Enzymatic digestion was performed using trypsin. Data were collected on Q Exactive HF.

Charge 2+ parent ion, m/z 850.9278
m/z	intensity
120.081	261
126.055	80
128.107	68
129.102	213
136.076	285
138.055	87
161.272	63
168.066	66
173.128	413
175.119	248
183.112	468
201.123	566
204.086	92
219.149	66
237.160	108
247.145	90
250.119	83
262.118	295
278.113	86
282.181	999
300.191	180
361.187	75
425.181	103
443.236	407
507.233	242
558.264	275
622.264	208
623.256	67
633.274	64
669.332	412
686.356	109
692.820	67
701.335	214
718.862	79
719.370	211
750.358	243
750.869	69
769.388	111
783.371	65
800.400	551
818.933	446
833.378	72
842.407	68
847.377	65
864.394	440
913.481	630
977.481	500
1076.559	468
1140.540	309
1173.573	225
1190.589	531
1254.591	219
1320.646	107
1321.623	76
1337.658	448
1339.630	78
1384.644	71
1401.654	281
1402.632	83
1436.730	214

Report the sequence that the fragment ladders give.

Precursor m/z 850.9278 at 2+ works out to 1699.841 Da neutral mass.

y series, C-terminal residue first, counted from water plus a proton (19.018):
y1 175.119: +156.101 = R
y(n) 507.233: +332.114 = residues not identified by this step
y(n) 622.264: +115.031 = D
y(n) 750.358: +128.094 = K
y(n) 864.394: +114.036 = N
y(n) 977.481: +113.087 = L/I
y(n) 1140.540: +163.059 = Y
y(n) 1254.591: +114.051 = N
y(n) 1401.654: +147.063 = F
What remains between the final y ion and the whole peptide (MH+)? 299.19 = residues not identified by this step

The b ions, taken from the N-terminus, build up from a proton (1.007):
b2 201.123: +200.116 = a mass that would fit L/I + S, or T + V
b3 300.191: +99.068 = V

That gives {200.116}VFNYLNKD{332.114}R; these steps do not settle the rest. L = Leu or Ile.

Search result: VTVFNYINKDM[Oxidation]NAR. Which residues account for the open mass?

- VT: calculated 200.116, observed 200.116
- M[Oxidation]NA: calculated 332.115, observed 332.114
The whole peptide comes to 1699.835 Da, against 1699.841 measured.

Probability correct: 99%
Fragment ions: 175.119 is y1, 507.233 is y4, 622.264 is y5, 750.358 is y6, 864.394 is y7, 977.481 is y8, 1140.540 is y9, 1254.591 is y10, 1401.654 is y11, 701.335 is y11++, 750.869 is y12++, 201.123 is b2, 300.191 is b3, 443.236 is y4-CH4SO, 558.264 is y5-CH4SO, 686.356 is y6-CH4SO, 800.400 is y7-CH4SO, 847.377 is y7-NH3, 913.481 is y8-CH4SO, 1190.589 is y10-CH4SO, 1337.658 is y11-CH4SO, 1384.644 is y11-NH3, 669.332 is y11-CH4SO++, 692.820 is y11-NH3++, 1436.730 is y12-CH4SO, 718.862 is y12-CH4SO++, 183.112 is b2-H2O, 282.181 is b3-H2O, 173.128 is a2, 842.407 is prec-NH3++, 219.149 is internal-VF-CO, 247.145 is internal-VF, 250.119 is internal-NY-CO, 262.118 is internal-FN, 278.113 is internal-NY, 361.187 is internal-VFN, 425.181 is internal-FNY, 120.081 is F immonium, 136.076 is Y immonium